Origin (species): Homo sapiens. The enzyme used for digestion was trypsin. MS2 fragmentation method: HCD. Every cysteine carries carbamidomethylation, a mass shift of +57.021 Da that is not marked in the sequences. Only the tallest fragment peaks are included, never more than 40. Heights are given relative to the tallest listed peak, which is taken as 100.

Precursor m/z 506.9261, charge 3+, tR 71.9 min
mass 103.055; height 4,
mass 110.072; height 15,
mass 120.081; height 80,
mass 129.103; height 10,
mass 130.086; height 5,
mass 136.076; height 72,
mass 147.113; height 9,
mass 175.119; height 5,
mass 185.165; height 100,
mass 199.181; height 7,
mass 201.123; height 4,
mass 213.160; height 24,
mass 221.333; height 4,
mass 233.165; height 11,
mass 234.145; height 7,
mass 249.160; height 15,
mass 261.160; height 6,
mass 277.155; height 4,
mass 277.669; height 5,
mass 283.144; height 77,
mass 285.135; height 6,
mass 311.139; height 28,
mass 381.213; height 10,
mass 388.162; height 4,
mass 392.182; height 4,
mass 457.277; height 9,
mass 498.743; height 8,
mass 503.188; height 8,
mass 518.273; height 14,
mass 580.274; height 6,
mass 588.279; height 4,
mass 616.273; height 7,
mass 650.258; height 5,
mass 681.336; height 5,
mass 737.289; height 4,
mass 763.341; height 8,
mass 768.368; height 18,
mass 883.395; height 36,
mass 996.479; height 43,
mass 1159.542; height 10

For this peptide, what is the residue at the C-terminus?
Lysine, K.

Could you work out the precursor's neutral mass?
The neutral mass is 1517.756 Da, from (m/z − 1.00728) × 3.

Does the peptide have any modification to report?
None to report.

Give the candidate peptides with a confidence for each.
VIFYLDSYHFSK (99%)

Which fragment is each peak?
185.165 = a2, 120.081 = Imm-F, 283.144 = FY-CO internal, 136.076 = Imm-Y, 996.479 = y8, 883.395 = y7, 311.139 = FY internal, 213.160 = b2, 768.368 = y6, 110.072 = Imm-H, 249.160 = YL-CO internal, 518.273 = y4, 233.165 = IF-CO internal, 1159.542 = y9, 381.213 = y3, 129.103 = y1-H2O, 147.113 = y1, 498.743 = y8(2+), 503.188 = DSYH internal, 234.145 = y2, 580.274 = y9(2+), 261.160 = IF internal, 285.135 = HF internal, 130.086 = y1-NH3, 681.336 = y5, 388.162 = SYH internal, 277.155 = YL internal, 392.182 = YLD internal